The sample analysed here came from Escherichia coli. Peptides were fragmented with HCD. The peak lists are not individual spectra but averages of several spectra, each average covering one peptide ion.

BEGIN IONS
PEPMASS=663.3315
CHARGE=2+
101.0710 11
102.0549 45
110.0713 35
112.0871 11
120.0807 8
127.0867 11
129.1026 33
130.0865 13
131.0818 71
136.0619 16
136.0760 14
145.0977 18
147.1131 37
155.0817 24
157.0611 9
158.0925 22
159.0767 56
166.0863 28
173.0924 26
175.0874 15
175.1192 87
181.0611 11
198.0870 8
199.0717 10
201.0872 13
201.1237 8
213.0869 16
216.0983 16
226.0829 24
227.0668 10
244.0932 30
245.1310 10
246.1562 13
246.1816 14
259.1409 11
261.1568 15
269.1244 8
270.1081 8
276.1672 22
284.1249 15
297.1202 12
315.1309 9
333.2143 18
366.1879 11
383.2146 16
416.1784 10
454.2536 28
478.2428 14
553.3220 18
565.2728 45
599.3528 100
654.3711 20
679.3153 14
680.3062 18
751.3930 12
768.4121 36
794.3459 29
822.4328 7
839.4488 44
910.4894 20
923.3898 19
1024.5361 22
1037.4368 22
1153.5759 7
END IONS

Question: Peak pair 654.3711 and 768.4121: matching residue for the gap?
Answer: Here the gap is 114.0410, a match for asparagine (N) with its residue mass of 114.0429.

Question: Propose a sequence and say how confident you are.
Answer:
1. ATENAANTVAHAR	0.99

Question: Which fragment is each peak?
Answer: 102.05 -> immonium E, 110.07 -> immonium H, 112.09 -> immonium R-NH3, 145.10 -> a_2, 155.08 -> b_2-H2O, 158.09 -> y_1-NH3, 173.09 -> b_2, 175.12 -> y_1, 246.16 -> y_2, 284.12 -> b_3-H2O, 297.12 -> int(ENA-H2O), 315.13 -> int(ENA), 366.19 -> y_3-NH3, 383.21 -> y_3, 416.18 -> b_4, 454.25 -> y_4, 553.32 -> y_5, 654.37 -> y_6, 751.39 -> y_7-NH3, 768.41 -> y_7, 839.45 -> y_8, 910.49 -> y_9, 1024.54 -> y_10, 1153.58 -> y_11

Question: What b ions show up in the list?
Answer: b2 and b4.

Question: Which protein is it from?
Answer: Phospho-2-dehydro-3-deoxyheptonate aldolase, Phe-sensitive (aroG, P0AB91), residues 28 to 40.

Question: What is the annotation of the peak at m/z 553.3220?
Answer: m/z: 553.3220 | Ion: y_5 | Description: the last 5 residues (VAHAR), charge 1+